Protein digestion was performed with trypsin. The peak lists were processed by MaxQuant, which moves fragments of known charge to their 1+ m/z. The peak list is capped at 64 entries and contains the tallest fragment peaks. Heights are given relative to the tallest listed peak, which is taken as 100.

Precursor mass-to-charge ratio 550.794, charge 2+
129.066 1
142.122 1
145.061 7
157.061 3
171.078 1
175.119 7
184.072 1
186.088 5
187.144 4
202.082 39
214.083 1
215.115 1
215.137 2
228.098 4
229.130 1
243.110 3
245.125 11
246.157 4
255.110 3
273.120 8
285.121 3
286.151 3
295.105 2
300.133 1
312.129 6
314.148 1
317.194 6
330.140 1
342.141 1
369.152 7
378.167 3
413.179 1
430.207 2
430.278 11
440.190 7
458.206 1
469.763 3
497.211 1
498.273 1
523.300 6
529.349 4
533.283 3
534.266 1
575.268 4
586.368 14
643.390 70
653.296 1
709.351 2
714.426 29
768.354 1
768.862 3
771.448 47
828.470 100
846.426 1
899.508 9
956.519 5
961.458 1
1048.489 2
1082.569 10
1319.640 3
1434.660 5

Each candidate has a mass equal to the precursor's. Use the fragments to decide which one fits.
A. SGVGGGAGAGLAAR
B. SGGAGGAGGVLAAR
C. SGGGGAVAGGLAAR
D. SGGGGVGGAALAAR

B, SGGAGGAGGVLAAR.

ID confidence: 99%
Fragment matches: 129.07 int(GA), 145.06 b2, 175.12 y1, 184.07 b3-H2O, 186.09 int(GGA), 202.08 b3, 229.13 y2-NH3, 243.11 int(GGAG), 245.13 a4, 246.16 y2, 255.11 b4-H2O, 273.12 b4, 312.13 b5-H2O, 317.19 y3, 330.14 b5, 369.15 b6-H2O, 430.28 y4, 440.19 b7-H2O, 497.21 b8-H2O, 529.35 y5, 586.37 y6, 643.39 y7, 653.30 b10-H2O, 714.43 y8, 771.45 y9, 828.47 y10, 899.51 y11